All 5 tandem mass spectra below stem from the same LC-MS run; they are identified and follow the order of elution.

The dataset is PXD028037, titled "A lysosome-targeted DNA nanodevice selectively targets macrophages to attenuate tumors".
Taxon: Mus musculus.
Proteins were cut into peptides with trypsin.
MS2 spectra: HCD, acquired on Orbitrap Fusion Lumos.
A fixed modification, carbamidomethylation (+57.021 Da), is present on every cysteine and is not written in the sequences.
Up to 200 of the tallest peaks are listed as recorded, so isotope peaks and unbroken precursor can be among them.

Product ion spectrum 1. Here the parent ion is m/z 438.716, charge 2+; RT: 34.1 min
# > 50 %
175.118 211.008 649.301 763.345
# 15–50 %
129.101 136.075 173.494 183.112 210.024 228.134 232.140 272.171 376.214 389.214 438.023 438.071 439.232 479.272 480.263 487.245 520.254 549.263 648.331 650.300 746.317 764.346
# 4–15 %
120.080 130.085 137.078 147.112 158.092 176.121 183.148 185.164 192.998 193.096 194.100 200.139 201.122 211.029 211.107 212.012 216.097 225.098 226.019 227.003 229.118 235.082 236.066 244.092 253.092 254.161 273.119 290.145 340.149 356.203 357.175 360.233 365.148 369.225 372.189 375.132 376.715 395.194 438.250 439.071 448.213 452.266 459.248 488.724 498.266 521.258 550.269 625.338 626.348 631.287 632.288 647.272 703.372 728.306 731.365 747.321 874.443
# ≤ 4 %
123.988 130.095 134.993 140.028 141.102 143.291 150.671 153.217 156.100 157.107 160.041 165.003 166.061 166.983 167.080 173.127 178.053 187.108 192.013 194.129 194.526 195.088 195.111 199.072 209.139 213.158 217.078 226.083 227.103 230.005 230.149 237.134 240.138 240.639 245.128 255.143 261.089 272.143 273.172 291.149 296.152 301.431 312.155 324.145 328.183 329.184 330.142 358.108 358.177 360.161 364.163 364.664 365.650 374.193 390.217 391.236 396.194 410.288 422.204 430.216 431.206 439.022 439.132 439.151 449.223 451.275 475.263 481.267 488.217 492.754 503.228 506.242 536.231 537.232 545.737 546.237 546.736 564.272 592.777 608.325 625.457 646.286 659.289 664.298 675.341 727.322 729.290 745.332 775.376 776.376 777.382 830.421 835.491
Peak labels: 175.12 -> y1 +R; 290.15 -> y2 +D; 389.21 -> y3 +V; 520.25 -> y4 +M; 649.30 -> y5 +E; 763.35 -> y6 +N; 228.13 -> b2 +IN; 357.18 -> b3 +E; 488.22 -> b4 +M; 157.11 -> y1-H2O; 158.09 -> y1-NH3; 273.12 -> y2-NH3; 372.19 -> y3-NH3; 503.23 -> y4-NH3; 631.29 -> y5-H2O; 745.33 -> y6-H2O; 746.32 -> y6-NH3; 211.11 -> b2-NH3; 340.15 -> b3-NH3; 200.14 -> a2; 329.18 -> a3; 375.13 -> NEM internal; 176.12 -> y1 isotope; 291.15 -> y2 isotope; 358.18 -> b3 isotope; 390.22 -> y3 isotope; 521.26 -> y4 isotope; 632.29 -> y5-H2O isotope; 650.30 -> y5 isotope; 747.32 -> y6-NH3 isotope; 764.35 -> y6 isotope
Interpretation: INEMVDR, probability 99%
Molecular formula: C35H61N11O13S; Bonds covered: 6 of 6; Order not shown by the fragments: none

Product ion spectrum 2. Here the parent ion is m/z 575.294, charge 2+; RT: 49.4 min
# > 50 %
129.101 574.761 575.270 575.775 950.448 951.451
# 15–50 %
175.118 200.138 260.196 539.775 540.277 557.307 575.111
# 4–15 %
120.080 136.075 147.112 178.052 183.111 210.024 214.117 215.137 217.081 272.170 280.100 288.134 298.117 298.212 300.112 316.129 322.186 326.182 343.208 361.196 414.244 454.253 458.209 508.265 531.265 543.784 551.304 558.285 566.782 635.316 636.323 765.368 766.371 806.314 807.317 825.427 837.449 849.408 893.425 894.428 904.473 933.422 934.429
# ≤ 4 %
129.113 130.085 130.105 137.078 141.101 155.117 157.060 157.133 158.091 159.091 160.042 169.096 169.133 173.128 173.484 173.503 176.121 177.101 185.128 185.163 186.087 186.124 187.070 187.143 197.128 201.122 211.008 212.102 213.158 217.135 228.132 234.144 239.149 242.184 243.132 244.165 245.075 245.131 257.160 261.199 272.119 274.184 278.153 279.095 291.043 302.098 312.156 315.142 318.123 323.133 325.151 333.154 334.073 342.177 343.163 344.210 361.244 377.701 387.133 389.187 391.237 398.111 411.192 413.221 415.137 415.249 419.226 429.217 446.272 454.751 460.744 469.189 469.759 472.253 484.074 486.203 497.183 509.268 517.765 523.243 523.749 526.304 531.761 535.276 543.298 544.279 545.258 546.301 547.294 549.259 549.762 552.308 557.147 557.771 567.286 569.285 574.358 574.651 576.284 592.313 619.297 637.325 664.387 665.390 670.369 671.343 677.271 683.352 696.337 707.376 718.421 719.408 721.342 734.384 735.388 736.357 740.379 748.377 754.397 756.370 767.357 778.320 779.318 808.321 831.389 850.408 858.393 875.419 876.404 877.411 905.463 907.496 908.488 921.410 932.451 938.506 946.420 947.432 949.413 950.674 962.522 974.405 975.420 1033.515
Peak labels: 175.12 -> y1 +R; 322.19 -> y2 +F; 508.27 -> y3 +W; 636.32 -> y4 +Q; 765.37 -> y5 +E; 893.43 -> y6 +Q; 950.45 -> y7 +G; 539.78 -> y8(2+) +K; 200.14 -> b2 +AK; 257.16 -> b3 +G; 158.09 -> y1-NH3; 619.30 -> y4-NH3; 875.42 -> y6-H2O; 876.40 -> y6-NH3; 933.42 -> y7-NH3; 531.27 -> y8-NH3(2+); 183.11 -> b2-NH3; 239.15 -> b3-H2O; 566.78 -> prec-NH3(2+); 120.08 -> imm F; 129.11 -> imm R; 159.09 -> imm W; 176.12 -> y1 isotope; 509.27 -> y3 isotope; 540.28 -> y8(2+) isotope; 567.29 -> prec-NH3(2+) isotope; 637.33 -> y4 isotope; 766.37 -> y5 isotope; 877.41 -> y6-NH3 isotope; 894.43 -> y6 isotope; 934.43 -> y7-NH3 isotope; 951.45 -> y7 isotope
Interpretation: AKGQEQWFR, probability 99%
Molecular formula: C52H76N16O14; Bonds covered: 8 of 8; Order not shown by the fragments: none
Probable co-eluting peptide: VLIAAHGNSLR, charge 2, m/z 575.84; its peaks: 213.16 -> b2; 546.30 -> y5; 683.35 -> y6; 754.40 -> y7; 825.43 -> y8

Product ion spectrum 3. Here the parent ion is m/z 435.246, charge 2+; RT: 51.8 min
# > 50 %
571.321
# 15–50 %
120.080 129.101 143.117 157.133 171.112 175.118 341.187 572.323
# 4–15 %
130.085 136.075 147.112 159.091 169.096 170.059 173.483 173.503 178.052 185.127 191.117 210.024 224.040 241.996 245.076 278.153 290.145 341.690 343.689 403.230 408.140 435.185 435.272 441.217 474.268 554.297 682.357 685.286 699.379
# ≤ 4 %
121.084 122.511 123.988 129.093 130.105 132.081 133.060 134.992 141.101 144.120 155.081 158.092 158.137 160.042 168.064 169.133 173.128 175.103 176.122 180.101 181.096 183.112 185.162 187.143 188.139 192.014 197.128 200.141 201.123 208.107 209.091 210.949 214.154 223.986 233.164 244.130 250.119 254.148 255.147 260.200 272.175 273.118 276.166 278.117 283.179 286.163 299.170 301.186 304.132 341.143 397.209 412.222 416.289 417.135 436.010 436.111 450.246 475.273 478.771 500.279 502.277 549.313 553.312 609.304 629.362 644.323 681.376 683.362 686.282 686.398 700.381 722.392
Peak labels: 175.12 -> y1 +R; 290.15 -> y2 +D; 403.23 -> y3 +L; 474.27 -> y4 +A; 571.32 -> y5 +P; 286.16 -> y5(2+); 699.38 -> y6 +Q; 171.11 -> b2 +GL; 299.17 -> b3 +Q; 158.09 -> y1-NH3; 273.12 -> y2-NH3; 553.31 -> y5-H2O; 554.30 -> y5-NH3; 681.38 -> y6-H2O; 682.36 -> y6-NH3; 341.19 -> y6-H2O(2+); 143.12 -> a2; 141.10 -> PA-CO internal; 157.13 -> AL-CO internal; 169.10 -> PA internal; 185.13 -> AL internal; 397.21 -> PALD internal; 144.12 -> a2 isotope; 158.14 -> AL-CO internal isotope; 176.12 -> y1 isotope; 341.69 -> y6-H2O(2+) isotope; 475.27 -> y4 isotope; 572.32 -> y5 isotope; 683.36 -> y6-NH3 isotope; 700.38 -> y6 isotope
Interpretation: GLQPALDR, probability 99%
Molecular formula: C37H64N12O12; Bonds covered: 6 of 7; Order not shown by the fragments: G1-L2

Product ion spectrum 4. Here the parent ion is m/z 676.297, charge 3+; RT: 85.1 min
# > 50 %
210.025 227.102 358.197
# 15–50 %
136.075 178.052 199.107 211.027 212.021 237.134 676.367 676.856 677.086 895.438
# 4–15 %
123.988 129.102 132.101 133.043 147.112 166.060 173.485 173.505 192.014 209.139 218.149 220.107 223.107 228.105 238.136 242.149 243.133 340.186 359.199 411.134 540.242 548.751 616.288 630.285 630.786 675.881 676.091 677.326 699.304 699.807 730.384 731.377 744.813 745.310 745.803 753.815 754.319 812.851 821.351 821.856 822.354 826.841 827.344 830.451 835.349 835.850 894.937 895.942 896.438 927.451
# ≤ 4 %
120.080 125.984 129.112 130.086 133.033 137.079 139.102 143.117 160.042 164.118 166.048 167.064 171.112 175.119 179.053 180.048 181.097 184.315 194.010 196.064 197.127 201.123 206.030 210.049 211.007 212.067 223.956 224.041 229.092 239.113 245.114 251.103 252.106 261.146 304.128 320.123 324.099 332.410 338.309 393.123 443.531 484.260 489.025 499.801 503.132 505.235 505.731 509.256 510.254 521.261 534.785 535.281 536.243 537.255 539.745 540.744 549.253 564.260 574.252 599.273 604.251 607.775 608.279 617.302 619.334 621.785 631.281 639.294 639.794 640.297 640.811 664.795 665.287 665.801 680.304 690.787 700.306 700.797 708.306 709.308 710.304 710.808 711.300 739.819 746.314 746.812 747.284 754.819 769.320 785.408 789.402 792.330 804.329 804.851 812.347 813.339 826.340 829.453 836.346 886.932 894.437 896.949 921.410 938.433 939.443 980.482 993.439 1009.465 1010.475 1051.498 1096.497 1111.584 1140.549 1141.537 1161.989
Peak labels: 132.10 -> y1 +I; 261.15 -> y2 +E; 358.20 -> y3 +P; 521.26 -> y4 +Y; 835.85 -> y14(2+); 229.09 -> b2 +NN; 938.43 -> b8; 1009.47 -> b9 +A; 505.24 -> b9(2+); 1096.50 -> b10 +S; 548.75 -> b10(2+); 630.29 -> b11(2+) +Y; 710.30 -> b12(2+) +C; 753.82 -> b13(2+) +S; 835.35 -> b14(2+) +Y; 243.13 -> y2-H2O; 340.19 -> y3-H2O; 212.07 -> b2-NH3; 921.41 -> b8-NH3; 539.75 -> b10-H2O(2+); 540.24 -> b10-NH3(2+); 744.81 -> b13-H2O(2+); 745.31 -> b13-NH3(2+); 826.34 -> b14-H2O(2+); 826.84 -> b14-NH3(2+); 242.15 -> GIA internal; 393.12 -> SYC-H2O internal; 411.13 -> SYC internal; 133.04 -> imm C(cam); 136.08 -> imm Y; 137.08 -> imm Y isotope; 359.20 -> y3 isotope; 540.74 -> b10-NH3(2+) isotope; 549.25 -> b10(2+) isotope; 630.79 -> b11(2+) isotope; 710.81 -> b12(2+) isotope; 754.32 -> b13(2+) isotope; 754.82 -> b13(2+) 2nd isotope; 827.34 -> b14-NH3(2+) isotope; 836.35 -> y14(2+) isotope; 939.44 -> b8 isotope; 1010.48 -> b9 isotope
Interpretation: NNKNHCGIASYCSYPEI, probability 99%
Molecular formula: C85H127N25O29S2; Bonds covered: 11 of 16; Order not shown by the fragments: N4-I8

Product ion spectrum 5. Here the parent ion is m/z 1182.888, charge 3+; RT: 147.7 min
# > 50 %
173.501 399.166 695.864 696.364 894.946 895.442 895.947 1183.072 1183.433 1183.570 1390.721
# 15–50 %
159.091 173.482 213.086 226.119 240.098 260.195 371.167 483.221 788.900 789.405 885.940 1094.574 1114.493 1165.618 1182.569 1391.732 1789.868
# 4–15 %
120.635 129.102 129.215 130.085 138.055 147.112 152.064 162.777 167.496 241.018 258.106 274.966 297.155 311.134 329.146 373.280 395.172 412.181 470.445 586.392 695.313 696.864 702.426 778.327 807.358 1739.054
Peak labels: 147.11 -> y1 +K; 260.20 -> y2 +L; 373.28 -> y3 +I; 586.39 -> y5 +NV; 1094.57 -> y9; 1165.62 -> y10 +A; 1390.72 -> y12 +PQ; 695.86 -> y12(2+); 788.90 -> y13(2+) +W; 894.95 -> y15(2+) +PD; 258.11 -> b2 +EQ; 329.15 -> b3 +A; 1114.49 -> b12; 129.10 -> y1-H2O; 130.09 -> y1-NH3; 885.94 -> y15-H2O(2+); 240.10 -> b2-H2O; 311.13 -> b3-H2O; 412.18 -> b4-H2O; 483.22 -> b5-H2O; 213.09 -> PD internal; 226.12 -> PQ internal; 297.16 -> PQA internal; 399.17 -> PDW internal; 695.31 -> PDWPQA internal; 159.09 -> imm W; 696.36 -> y12(2+) isotope; 696.86 -> y12(2+) 2nd isotope; 789.41 -> y13(2+) isotope; 895.44 -> y15(2+) isotope; 895.95 -> y15(2+) 2nd isotope; 1391.73 -> y12 isotope
Interpretation: EQATADGGPSSLQQDSSVPDWPQATEYDNVILK, probability 90%
Molecular formula: C152H232N40O58; Bonds covered: 12 of 32; Order not shown by the fragments: E1-Q2, T4-L12, Q13-V18, P19-D20, P22-Q23, T25-D28, N29-V30